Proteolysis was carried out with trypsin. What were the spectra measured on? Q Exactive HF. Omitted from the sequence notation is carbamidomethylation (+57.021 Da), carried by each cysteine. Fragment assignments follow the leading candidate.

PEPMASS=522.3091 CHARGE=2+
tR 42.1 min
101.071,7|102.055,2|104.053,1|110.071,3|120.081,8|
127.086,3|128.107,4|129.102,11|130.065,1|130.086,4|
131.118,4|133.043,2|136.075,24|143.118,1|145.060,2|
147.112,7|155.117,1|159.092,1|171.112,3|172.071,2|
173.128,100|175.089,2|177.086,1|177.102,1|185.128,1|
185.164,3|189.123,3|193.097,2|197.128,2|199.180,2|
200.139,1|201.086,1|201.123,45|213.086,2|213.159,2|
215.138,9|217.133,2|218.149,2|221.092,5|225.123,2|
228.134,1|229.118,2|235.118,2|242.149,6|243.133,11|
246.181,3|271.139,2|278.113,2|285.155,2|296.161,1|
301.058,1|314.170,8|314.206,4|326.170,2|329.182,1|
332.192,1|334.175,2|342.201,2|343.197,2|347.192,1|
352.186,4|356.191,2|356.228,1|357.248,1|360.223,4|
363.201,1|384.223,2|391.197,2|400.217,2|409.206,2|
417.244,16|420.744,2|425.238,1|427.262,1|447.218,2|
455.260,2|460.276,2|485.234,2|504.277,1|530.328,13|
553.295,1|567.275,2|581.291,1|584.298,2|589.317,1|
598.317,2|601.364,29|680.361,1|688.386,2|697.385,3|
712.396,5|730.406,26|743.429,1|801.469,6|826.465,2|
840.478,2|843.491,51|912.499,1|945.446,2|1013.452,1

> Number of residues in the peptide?
The peptide is 10 residues long.

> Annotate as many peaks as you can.
102.06 -> immonium E, 129.10 -> y1-H2O, 130.09 -> y1-NH3, 143.12 -> int(LG-CO), 147.11 -> y1, 171.11 -> int(LG), 172.07 -> int(GN), 173.13 -> a2, 185.13 -> int(AL), 185.16 -> int(VL-CO), 201.09 -> int(EA), 201.12 -> b2, 213.16 -> int(VL), 215.14 -> int(LE-CO), 225.12 -> int(LE-H2O), 242.15 -> int(ALG), 243.13 -> int(LE), 246.18 -> y2, 271.14 -> int(GNV), 285.16 -> int(LGN), 296.16 -> int(LEA-H2O), 314.17 -> int(LEA), 314.21 -> b3, 342.20 -> int(VLE), 343.20 -> y3-NH3, 356.19 -> int(ALGN), 360.22 -> y3, 384.22 -> int(LGNV), 400.22 -> y4-NH3, 417.24 -> y4, 425.24 -> b4-H2O, 530.33 -> y5, 601.36 -> y6, 712.40 -> y7-H2O, 730.41 -> y7, 826.47 -> y8-NH3, 843.49 -> y8

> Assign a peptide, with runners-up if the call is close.
1. TVLEALGNVK	99%

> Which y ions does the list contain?
y1, y2, y3, y4, y5, y6, y7 and y8.